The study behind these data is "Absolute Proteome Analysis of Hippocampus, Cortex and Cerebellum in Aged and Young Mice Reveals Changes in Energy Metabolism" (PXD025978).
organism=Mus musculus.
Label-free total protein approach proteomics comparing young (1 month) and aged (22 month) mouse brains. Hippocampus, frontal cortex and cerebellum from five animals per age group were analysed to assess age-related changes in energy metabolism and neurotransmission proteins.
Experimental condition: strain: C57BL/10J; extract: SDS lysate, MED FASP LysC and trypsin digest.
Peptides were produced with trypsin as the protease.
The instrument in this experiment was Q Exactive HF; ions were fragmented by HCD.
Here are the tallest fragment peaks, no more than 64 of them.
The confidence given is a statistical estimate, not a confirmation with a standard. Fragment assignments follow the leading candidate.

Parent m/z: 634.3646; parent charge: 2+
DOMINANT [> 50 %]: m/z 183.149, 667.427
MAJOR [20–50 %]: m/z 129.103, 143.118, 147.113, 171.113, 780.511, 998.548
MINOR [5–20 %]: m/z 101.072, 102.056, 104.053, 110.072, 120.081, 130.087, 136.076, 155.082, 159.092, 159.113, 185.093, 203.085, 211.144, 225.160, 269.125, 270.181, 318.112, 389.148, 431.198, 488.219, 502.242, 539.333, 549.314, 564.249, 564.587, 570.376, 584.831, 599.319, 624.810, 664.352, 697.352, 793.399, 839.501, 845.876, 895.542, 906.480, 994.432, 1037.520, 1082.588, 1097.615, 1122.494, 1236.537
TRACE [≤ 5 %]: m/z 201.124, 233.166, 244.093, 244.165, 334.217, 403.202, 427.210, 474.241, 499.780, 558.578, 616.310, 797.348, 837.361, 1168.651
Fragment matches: y1-H2O 129.103, y1-NH3 130.087, a2 143.118, y1 147.113, b2 171.113, int IP-CO 183.149, int VC 203.085, int IP 211.144, b3 270.181, int VCD 318.112, y6++ 334.217, int AVCD 389.148, int VCDI 431.198, b5 488.219, y9++ 499.780, y10++ 549.314, y5 570.376, y11++ 584.831, y6 667.427, y7 780.511, y8 895.542, y9 998.548, y10 1097.615, y11 1168.651
Suggested sequence: VAVCDIPPRGLK (confidence 99%)
PTMs: none
Molecular formula: C56H98N16O15S
Monoisotopic mass: 1266.7118 Da
Error: +2.2 ppm
Explained intensity: 64%
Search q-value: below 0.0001
Measured neutral mass: 1266.715 Da